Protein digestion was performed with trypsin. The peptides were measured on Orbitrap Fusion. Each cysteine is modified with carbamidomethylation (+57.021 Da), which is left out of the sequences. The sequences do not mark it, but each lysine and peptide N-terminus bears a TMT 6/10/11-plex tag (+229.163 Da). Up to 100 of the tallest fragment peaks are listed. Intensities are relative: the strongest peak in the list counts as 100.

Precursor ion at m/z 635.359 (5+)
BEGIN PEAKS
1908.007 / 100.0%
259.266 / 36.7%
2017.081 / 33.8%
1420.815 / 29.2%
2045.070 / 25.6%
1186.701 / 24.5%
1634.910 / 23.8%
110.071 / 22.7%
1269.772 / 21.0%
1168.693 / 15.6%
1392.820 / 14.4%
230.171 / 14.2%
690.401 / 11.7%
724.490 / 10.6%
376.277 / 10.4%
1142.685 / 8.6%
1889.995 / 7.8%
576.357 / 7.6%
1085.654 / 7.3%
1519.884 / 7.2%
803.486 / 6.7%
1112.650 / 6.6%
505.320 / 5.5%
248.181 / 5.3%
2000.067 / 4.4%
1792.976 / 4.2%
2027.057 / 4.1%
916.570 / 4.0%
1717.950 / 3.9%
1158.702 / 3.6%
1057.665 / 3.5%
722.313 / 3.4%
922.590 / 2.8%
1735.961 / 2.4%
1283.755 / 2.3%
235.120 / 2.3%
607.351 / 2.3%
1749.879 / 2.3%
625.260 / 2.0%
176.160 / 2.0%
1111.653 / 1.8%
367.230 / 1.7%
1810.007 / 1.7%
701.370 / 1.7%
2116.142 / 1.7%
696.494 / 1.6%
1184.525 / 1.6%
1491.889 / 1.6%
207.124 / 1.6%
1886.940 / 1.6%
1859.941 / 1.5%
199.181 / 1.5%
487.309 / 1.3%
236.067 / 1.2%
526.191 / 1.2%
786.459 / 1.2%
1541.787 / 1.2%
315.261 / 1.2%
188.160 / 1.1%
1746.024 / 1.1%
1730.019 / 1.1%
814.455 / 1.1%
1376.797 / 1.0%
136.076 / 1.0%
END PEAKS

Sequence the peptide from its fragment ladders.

The uncharged mass of the precursor at m/z 635.359 (5+) is 3171.759 Da.

y ions read from the C-terminal end; the starting point is water plus a proton (19.018):
y1 376.277: +357.259 = K(+229.16)
y2 505.320: +129.043 = E
y3 576.357: +71.037 = A
y4 690.401: +114.044 = N
y5 803.486: +113.085 = L/I
y6 916.570: +113.084 = L/I
Last y ion to whole peptide (MH+): 2256.20 = an unresolved gap

From a start of one proton (1.007), the b ions read from the N-terminal end:
b1 367.230: +366.223 = H with the terminal +229.16
b2 724.490: +357.260 = K(+229.16)
b4 922.590: +198.100 = tentatively P + T, order unknown
b5 1085.654: +163.064 = Y
b6 1186.701: +101.047 = T
b7 1283.755: +97.054 = P
b8 1420.815: +137.060 = H
b9 1519.884: +99.069 = V
b10 1634.910: +115.026 = D
b11 1735.961: +101.051 = T
b12 1792.976: +57.015 = G
b13 1908.007: +115.031 = D
b14 2045.070: +137.063 = H

Joining the ladders at b 2045.070 and y 916.570: 212.13 = tentatively L/I + V, order unknown

These singly charged ions give only part of the sequence: HK[gap 198.100]YTPHVDTGDH[gap 212.13]LLNAEK. Each L may be isoleucine.

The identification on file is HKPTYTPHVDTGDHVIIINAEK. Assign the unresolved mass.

PT weighs 198.100, for the gap of 198.100.
VI weighs 212.152, for the gap of 212.13.
The peptide's calculated mass is 3171.765 Da.

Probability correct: 99%
Ion assignments:
immonium H 110.07
immonium Y 136.08
int. PH-CO 207.12
tag ion 230.17
int. PH 235.12
b_1 367.23
y_1 376.28
y_2-H2O 487.31
y_2 505.32
y_3 576.36
y_4 690.40
a_2 696.49
b_2 724.49
y_5-NH3 786.46
y_5 803.49
y_6 916.57
b_4 922.59
a_5 1057.67
b_5 1085.65
a_6 1158.70
b_6-H2O 1168.69
b_6 1186.70
b_7 1283.76
a_8 1392.82
b_8 1420.82
a_9 1491.89
b_9 1519.88
b_10 1634.91
b_11-H2O 1717.95
b_11 1735.96
b_12 1792.98
b_13 1908.01
a_14 2017.08
b_14-H2O 2027.06
b_14 2045.07